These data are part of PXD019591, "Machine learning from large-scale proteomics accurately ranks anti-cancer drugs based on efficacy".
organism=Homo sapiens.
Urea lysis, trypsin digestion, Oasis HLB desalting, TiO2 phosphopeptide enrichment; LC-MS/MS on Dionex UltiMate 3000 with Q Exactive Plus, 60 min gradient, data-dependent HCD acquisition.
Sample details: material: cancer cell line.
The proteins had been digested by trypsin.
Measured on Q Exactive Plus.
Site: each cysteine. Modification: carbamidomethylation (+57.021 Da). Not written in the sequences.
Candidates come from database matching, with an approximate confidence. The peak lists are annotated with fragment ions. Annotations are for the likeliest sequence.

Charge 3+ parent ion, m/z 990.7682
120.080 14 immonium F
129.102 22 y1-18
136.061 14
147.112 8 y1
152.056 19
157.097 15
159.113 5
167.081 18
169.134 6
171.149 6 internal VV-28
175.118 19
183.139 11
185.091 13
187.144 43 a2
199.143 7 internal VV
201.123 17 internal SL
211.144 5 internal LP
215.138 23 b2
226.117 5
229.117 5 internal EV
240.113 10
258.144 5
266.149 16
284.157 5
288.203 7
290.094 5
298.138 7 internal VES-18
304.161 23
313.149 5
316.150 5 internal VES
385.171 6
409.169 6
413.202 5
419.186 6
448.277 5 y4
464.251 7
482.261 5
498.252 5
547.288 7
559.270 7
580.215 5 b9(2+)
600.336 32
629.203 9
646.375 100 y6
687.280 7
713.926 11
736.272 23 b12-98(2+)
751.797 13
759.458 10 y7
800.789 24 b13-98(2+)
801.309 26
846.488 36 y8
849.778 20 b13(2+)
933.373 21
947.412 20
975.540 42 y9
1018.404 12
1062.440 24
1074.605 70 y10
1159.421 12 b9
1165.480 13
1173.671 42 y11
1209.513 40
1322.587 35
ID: TLFEDRDS[Phospho]DS[Phospho]QDEVVVESLPTTSIK, probability 90%; T[Phospho]LFEDRDSDS[Phospho]QDEVVVESLPTTSIK, probability 10%
The peaks do not settle the modification site.
Formula: C119H194N30O54P2 | Calculated mass: 2969.2832 Da | Mass error: -0.1 ppm | Bonds covered: 11 of 24 | Protein match: Ankyrin repeat domain-containing protein 26 (ANKRD26, Q9UPS8) | Position in protein: 305-329 | Precursor neutral mass: 2969.283 Da